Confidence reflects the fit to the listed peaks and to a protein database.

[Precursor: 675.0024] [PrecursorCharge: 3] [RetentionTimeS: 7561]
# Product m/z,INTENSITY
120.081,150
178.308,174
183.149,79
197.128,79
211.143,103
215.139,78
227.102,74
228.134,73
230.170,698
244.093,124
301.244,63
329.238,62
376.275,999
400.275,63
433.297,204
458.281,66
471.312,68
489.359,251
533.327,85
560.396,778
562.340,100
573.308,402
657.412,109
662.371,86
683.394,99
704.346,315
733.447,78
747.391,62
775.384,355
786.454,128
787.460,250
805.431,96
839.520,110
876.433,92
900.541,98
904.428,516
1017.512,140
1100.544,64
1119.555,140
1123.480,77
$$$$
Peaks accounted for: [(329.238, "b1"), (458.281, "b2"), (573.308, "b3"), (704.346, "b4"), (775.384, "b5"), (904.428, "b6"), (1017.512, "b7"), (1100.544, "b8-18"), (301.244, "a1"), (747.391, "a5"), (876.433, "a6"), (230.170, "cleaved tag")]
Possible peptides:
1. (tmt)-VEDMAELTC(cam)LNEASVL - high
Mods: a TMT 6/10/11-plex tag on the N-terminus and carbamidomethylation on C9; Molecular formula: C82[13C]4H144N19[15N]O31S2; Precursor mass error: +0.1 ppm; Explained intensity: 37%; Bonds covered: 7 of 15; Observed mass: 2021.985 Da; Termini: one end was not made by the enzyme

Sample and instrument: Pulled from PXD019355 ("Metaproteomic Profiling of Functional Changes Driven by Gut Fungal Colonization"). The sample under study is from Mus musculus. Sample details: material: jejunal tissue. Protein digestion was performed with trypsin. Instrument used: Orbitrap Fusion Lumos. Fragmentation used: HCD.